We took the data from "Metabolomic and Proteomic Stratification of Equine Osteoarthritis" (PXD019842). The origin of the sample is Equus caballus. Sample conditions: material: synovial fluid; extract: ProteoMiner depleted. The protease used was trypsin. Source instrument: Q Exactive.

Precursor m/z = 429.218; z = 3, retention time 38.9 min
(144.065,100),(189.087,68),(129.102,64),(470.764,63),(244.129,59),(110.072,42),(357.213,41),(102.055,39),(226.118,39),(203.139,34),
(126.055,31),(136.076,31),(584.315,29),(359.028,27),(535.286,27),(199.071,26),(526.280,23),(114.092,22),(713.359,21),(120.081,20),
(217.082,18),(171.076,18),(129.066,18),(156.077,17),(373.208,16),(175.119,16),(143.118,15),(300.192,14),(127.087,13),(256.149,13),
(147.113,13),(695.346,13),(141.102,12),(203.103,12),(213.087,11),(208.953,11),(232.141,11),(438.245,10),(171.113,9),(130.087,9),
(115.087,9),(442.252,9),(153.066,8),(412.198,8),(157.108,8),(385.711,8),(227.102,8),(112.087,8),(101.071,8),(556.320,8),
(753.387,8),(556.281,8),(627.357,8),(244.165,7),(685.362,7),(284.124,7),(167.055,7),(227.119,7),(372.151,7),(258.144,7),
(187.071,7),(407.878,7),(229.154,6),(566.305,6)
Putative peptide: DTEGLRQELN(-17.03)K (confidence 0.75)
Identified fragments:
101.07,immonium Q
102.06,immonium E
112.09,immonium R-NH3
129.10,y1-H2O
130.09,y1-NH3
147.11,y1
189.09,a2
199.07,b2-H2O
217.08,b2
226.12,y2-H2O
227.10,y2-NH3
244.13,y2
357.21,y3
385.71,y6²⁺
442.25,y7²⁺
470.76,y8²⁺
526.28,y9-H2O²⁺
535.29,y9²⁺
753.39,y6-NH3